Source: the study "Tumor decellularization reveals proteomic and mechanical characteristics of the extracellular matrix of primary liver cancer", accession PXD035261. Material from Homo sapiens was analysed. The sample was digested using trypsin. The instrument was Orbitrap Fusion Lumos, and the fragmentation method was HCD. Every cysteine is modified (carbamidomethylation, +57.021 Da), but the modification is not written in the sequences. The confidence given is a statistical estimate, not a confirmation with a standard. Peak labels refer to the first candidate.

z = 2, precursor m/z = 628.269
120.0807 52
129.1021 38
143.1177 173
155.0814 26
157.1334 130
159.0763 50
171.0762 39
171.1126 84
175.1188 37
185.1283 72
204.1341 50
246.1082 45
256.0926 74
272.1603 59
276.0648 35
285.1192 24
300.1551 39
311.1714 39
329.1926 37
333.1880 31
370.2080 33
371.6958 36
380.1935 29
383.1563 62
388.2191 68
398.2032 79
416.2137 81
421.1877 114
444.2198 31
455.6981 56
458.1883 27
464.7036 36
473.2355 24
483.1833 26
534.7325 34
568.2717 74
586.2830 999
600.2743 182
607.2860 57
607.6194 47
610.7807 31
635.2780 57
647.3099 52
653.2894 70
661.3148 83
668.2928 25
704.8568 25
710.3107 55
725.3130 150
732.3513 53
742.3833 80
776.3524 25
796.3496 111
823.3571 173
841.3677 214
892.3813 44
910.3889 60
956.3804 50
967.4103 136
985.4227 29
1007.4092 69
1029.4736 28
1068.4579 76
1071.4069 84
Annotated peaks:
mz,ion
668.2928,y6
725.3130,y7
796.3496,y8
956.3804,y9
1071.4069,y10
185.1283,b2
300.1551,b3
129.1021,y1-H2O
661.3148,y7-CH4SO
732.3513,y8-CH4SO
892.3813,y9-CH4SO
1007.4092,y10-CH4SO
157.1334,a2
272.1603,a3
Peptide candidates:
* ALDCAGGSETM(ox)K (strong)
Elemental formula: C48H82N14O21S2
Monoisotopic mass: 1254.5220 Da
Explained intensity: 20%
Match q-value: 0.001
Protein's organism: Homo sapiens
Cleavage: one end was not made by the enzyme
Stretches of unproven order: A1-L2, G7-K12